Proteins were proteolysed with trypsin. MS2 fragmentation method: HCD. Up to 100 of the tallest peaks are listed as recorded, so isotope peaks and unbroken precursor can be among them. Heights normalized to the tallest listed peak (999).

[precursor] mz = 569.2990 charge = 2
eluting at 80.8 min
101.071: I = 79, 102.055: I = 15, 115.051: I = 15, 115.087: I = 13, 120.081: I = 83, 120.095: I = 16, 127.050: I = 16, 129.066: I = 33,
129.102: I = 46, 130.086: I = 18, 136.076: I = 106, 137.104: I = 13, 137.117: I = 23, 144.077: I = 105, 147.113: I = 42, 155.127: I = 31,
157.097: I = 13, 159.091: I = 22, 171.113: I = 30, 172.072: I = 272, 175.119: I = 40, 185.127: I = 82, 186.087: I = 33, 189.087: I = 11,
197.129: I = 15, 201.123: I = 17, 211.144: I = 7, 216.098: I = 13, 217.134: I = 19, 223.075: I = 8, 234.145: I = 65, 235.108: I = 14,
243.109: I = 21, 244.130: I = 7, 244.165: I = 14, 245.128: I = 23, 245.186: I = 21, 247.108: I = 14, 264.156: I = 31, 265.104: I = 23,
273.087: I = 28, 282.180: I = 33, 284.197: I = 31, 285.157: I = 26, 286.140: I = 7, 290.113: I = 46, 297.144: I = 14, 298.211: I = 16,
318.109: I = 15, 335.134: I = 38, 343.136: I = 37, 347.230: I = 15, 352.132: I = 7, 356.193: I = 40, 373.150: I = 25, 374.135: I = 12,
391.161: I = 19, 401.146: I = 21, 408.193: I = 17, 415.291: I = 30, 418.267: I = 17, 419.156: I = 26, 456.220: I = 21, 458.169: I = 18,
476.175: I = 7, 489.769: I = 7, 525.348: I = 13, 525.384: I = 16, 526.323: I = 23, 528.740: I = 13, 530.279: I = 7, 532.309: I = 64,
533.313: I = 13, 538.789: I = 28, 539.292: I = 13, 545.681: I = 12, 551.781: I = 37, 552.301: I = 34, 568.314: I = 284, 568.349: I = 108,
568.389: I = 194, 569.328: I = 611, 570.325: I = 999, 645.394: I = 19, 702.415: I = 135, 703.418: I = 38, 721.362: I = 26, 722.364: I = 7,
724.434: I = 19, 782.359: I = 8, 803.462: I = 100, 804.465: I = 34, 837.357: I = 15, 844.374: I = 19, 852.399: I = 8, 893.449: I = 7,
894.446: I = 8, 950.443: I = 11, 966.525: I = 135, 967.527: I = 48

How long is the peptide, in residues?
It has 10 residues.

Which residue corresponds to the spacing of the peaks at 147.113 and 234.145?
A residue mass of 87.032, that of serine (S), matches the observed gap of 87.032.

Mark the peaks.
147.113 (y(1)); 234.145 (y(2)); 347.230 (y(3)); 418.267 (y(4)); 532.309 (y(5)); 645.394 (y(6)); 702.415 (y(7)); 803.462 (y(8)); 966.525 (y(9)); 172.072 (b(1)); 335.134 (b(2)); 129.102 (y(1)-H2O); 130.086 (y(1)-NH3); 318.109 (b(2)-NH3); 419.156 (b(3)-NH3); 476.175 (b(4)-NH3); 144.077 (a(1)); 171.113 (internal GI); 185.127 (internal AI); 186.087 (internal NA); 201.123 (internal IS); 285.157 (internal GIN); 356.193 (internal GINA); 101.071 (imm(Q)); 136.076 (imm(Y)); 533.313 (y(5) iso1); 703.418 (y(7) iso1); 804.465 (y(8) iso1); 967.527 (y(9) iso1)

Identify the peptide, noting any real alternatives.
{"(+43.01)-QYTGINAISK": "99%"}

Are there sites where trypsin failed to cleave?
Missed cleavages: none.